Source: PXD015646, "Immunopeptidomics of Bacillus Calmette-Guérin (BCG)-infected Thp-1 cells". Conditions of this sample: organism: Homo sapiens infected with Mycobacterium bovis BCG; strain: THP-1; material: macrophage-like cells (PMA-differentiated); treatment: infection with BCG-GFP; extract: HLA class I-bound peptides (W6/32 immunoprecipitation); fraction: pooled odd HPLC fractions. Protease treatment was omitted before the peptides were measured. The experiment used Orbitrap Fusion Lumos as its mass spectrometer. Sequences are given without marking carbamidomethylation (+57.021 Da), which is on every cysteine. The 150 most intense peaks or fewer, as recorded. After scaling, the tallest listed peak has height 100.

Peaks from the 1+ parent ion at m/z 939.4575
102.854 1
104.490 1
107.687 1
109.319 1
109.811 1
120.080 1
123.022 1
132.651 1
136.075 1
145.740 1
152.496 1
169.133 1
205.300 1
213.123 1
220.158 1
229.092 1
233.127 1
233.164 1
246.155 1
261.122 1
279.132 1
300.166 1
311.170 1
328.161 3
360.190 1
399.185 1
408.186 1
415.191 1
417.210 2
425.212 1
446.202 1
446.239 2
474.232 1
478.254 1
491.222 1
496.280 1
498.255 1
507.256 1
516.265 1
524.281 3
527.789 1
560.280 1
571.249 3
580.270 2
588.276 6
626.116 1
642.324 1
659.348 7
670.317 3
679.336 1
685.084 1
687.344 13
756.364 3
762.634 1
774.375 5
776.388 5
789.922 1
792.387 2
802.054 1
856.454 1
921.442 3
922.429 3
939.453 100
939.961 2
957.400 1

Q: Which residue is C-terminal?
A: Phenylalanine (F).

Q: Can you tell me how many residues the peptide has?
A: It contains 9 residues.

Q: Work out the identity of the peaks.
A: precursor (939.453); b7 (687.344); a7 (659.348); b6 (588.276); y8 (776.388); b8 (774.375); precursor-NH3 (922.429); PVGGNV internal (524.281); b7-NH3 (670.317); precursor-H2O (921.442); b8-H2O (756.364); b6-NH3 (571.249); VGGN internal (328.161); y6 (580.270); b4 (417.210); a5 (446.239); b5 (474.232); a2 (233.127); b3 (360.190); PVGGN internal (425.212); a6 (560.280); PVGG internal (311.170); b2 (261.122); y7 (679.336); GGN internal (229.092); immonium Y (136.075); immonium F (120.080)

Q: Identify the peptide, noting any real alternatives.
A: YPVGGNVSF
Conf.: 99%